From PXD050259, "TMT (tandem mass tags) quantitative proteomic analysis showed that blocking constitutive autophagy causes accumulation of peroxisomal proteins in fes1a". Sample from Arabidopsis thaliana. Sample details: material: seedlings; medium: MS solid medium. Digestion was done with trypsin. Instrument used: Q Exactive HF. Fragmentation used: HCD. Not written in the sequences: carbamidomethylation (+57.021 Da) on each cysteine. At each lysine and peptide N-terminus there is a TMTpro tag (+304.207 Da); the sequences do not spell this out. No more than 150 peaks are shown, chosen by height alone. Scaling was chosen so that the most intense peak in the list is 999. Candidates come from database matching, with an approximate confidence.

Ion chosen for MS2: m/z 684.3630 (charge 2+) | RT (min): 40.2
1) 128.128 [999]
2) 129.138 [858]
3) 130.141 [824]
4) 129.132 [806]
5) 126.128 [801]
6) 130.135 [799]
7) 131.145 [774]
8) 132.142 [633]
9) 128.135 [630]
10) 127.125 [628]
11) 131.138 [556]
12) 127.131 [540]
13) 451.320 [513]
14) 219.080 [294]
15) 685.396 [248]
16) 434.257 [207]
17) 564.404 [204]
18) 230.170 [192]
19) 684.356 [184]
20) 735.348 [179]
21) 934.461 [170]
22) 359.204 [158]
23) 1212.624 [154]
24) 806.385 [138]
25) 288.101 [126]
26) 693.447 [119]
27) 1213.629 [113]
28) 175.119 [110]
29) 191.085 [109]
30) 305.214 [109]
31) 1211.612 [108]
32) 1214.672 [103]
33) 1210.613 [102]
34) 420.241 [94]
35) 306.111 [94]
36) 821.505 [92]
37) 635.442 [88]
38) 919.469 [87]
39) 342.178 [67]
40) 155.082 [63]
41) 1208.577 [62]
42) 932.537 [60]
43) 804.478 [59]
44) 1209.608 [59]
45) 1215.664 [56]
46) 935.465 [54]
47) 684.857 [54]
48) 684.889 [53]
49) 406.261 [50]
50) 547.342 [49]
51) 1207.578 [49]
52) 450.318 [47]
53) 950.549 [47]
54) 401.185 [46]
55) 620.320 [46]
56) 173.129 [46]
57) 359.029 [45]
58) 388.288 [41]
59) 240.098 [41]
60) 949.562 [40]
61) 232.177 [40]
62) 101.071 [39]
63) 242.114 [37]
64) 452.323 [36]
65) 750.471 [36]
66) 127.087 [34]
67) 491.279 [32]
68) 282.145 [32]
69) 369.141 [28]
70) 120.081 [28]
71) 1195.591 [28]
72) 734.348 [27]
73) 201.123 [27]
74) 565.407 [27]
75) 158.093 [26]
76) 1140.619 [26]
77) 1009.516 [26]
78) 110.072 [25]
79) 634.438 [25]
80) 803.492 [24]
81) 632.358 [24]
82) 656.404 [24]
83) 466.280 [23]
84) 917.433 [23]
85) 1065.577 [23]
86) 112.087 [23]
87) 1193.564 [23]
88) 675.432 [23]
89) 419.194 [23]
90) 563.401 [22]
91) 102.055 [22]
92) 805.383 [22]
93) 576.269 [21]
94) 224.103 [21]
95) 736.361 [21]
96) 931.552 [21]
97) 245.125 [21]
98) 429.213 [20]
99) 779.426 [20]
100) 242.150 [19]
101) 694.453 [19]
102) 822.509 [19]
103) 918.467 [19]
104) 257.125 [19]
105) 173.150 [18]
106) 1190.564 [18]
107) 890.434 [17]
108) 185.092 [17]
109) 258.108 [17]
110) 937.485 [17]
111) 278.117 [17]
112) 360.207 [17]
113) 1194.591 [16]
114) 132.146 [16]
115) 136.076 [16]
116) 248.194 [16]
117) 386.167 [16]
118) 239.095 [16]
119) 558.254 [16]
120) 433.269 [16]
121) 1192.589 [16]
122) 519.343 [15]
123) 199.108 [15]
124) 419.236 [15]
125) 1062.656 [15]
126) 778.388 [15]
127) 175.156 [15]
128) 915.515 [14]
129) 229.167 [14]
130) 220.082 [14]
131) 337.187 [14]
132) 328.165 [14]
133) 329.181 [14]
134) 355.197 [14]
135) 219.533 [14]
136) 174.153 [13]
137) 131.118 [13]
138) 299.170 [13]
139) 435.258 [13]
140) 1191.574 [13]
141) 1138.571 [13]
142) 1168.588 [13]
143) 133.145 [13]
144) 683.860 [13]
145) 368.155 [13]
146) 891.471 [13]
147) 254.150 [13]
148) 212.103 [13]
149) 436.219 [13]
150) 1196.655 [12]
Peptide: EPTFTEPSR [0.95]
Chemical formula: C54[13C]7H95N13[15N]2O20 | Monoisotopic mass: 1366.7053 Da | Precursor mass error: +4.5 ppm | Explained intensity: 65% | Cleavages seen: 5 of 8 | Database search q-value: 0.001 | Measured neutral mass: 1366.711 Da | Order taken from the database: P2-T3, T5-E6, P7-S8
Matched peaks:
102.06 immonium E
112.09 immonium R-NH3
120.08 immonium F
126.13 reporter
127.13 reporter
127.13 reporter
128.13 reporter
128.14 reporter
129.13 reporter
129.14 reporter
130.14 reporter
130.14 reporter
131.14 reporter
131.15 reporter
132.14 reporter
132.15 reporter
133.15 reporter
158.09 y1-NH3
175.12 y1
245.13 y2-NH3
305.21 tag ion
342.18 y3-NH3
359.20 y3
360.21 y3 13C
406.26 a1
434.26 b1
435.26 b1 13C
632.36 b3
684.36 parent^2
684.86 parent^2 13C
736.36 y6
779.43 b4
917.43 y8-NH3
934.46 y8
935.47 y8 13C
1009.52 b6